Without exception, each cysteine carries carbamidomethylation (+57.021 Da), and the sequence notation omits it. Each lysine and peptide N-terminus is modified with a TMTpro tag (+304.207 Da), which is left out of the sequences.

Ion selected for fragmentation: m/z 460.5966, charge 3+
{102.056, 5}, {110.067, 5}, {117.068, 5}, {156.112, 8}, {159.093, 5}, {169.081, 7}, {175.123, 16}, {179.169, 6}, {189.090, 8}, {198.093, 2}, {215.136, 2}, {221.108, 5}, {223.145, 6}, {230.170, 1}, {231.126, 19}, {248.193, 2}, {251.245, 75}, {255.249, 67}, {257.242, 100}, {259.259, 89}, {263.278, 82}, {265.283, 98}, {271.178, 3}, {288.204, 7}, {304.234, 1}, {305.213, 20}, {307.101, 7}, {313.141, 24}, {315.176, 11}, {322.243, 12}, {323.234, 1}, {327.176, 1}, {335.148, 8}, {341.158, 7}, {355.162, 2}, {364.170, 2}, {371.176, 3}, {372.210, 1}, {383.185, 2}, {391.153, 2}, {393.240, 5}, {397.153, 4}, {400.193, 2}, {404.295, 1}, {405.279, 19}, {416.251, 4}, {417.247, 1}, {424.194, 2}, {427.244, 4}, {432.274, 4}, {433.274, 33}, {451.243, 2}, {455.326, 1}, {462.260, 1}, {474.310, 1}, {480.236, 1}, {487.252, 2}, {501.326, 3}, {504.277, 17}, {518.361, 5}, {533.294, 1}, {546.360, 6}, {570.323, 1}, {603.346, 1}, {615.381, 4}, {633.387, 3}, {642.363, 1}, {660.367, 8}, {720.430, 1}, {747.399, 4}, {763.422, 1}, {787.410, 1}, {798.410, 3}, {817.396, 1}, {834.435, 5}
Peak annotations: y2 = 288.20, y3 = 417.25, y4 = 504.28, y5 = 603.35, y6 = 660.37, y7 = 747.40, y8 = 834.44, b1 = 433.27, b2 = 546.36, b3 = 633.39, b4 = 720.43, y2-NH3 = 271.18, y4-NH3 = 487.25, y6-H2O = 642.36, y8-NH3 = 817.40, b3-H2O = 615.38, a1 = 405.28, a2 = 518.36, imm. E = 102.06, whole tag = 305.21
Sequences that fit:
- QLSSGVSEIR (90%)
Elemental formula: C52[13C]7H103N15[15N]2O20 | Theoretical neutral mass: 1378.7741 Da | Explained intensity: 17% | Bonds covered: 8 of 9 | Protein match: Heat shock protein beta-1 (Hspb1, A0A8C2QII0) | Protein's organism: Cricetulus griseus

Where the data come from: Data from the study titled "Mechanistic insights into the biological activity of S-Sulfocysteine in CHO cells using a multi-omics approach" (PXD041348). Organism: Cricetulus griseus. The sample: run type: fraction series; strain: CHO-K1 GS; material: cells; extract: tryptic peptides, high pH reversed-phase fraction; fraction: fraction 2. The peptides come from proteins digested with trypsin. Instrument | timsTOF Pro.